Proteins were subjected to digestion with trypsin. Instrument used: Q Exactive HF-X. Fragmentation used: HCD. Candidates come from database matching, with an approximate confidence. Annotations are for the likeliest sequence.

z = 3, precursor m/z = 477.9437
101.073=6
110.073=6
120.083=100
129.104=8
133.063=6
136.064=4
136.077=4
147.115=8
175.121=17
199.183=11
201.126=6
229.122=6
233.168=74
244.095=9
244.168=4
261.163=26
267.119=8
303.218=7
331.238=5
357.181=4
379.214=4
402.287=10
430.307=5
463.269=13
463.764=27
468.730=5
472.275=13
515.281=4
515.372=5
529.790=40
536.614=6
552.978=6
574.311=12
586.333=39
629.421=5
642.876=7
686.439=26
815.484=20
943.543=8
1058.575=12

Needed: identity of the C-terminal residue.
Arginine, symbol R.

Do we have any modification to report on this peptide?
No modifications to list.

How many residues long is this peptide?
12 amino acid residues.

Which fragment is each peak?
{"175.121": "y1", "303.218": "y2", "402.287": "y3", "515.372": "y4", "629.421": "y5", "686.439": "y6", "815.484": "y7", "943.543": "y8", "472.275": "y8++", "1058.575": "y9", "529.790": "y9++", "586.333": "y10++", "642.876": "y11++", "261.163": "b2", "463.269": "y8-H2O++", "463.764": "y8-NH3++", "233.168": "a2", "201.126": "int ID-CO", "229.122": "int ID", "244.095": "int DQ", "357.181": "int IDQ", "101.073": "imm Q", "120.083": "imm F"}

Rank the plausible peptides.
FLIDQEGNIVKR 0.99

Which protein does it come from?
Glutathione peroxidase (RAK27_12795, A0AAW9JW64, Carnobacterium maltaromaticum), residues 127 to 138.

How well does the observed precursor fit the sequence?
With a calculated m/z of 477.9367, the error comes to +14.7 ppm.

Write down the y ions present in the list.
y1, y2, y3, y4, y5, y6, y7, y8, y9, y10 and y11.

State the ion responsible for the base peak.
m/z: 120.083 | Ion: imm F | Description: the immonium ion of phenylalanine